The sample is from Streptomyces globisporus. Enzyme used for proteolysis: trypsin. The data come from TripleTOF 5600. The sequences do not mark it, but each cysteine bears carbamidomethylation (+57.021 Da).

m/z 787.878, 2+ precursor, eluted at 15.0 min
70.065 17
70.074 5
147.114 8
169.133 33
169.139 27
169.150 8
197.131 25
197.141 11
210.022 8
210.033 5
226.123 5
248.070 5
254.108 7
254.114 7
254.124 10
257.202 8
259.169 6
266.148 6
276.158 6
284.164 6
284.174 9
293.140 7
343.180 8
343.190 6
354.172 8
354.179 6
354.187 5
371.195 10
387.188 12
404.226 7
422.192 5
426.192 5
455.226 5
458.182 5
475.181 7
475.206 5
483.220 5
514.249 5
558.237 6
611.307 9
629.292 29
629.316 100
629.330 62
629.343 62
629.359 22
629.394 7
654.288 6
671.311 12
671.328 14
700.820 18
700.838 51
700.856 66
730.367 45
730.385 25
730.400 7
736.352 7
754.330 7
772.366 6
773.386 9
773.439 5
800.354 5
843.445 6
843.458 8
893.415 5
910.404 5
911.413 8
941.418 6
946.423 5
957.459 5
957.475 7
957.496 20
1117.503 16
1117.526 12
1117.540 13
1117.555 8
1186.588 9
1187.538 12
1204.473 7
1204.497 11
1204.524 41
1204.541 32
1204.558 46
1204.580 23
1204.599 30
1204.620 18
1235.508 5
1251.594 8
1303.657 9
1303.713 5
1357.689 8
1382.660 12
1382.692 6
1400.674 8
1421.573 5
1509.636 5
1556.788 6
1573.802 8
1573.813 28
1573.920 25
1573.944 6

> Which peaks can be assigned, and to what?
147.114 y1 +K | 276.158 y2 +E | 629.330 y5 +PQQ | 730.367 y6 +T | 843.458 y7 +L | 957.496 y8 +N | 1117.526 y9 +C | 1204.558 y10 +S | 1303.657 y11 +V | 1400.674 y12 +P | 700.838 y12²⁺ | 371.195 b4 | 946.423 b9 | 387.188 y3-NH3 | 611.307 y5-H2O | 1187.538 y10-NH3 | 1382.660 y12-H2O | 254.114 b3-H2O | 455.226 int TPQQ | 483.220 int PQQE | 671.311 int PVSCNL | 70.065 imm P

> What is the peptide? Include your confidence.
SSPVSCNLTPQQEK (prob. 99%)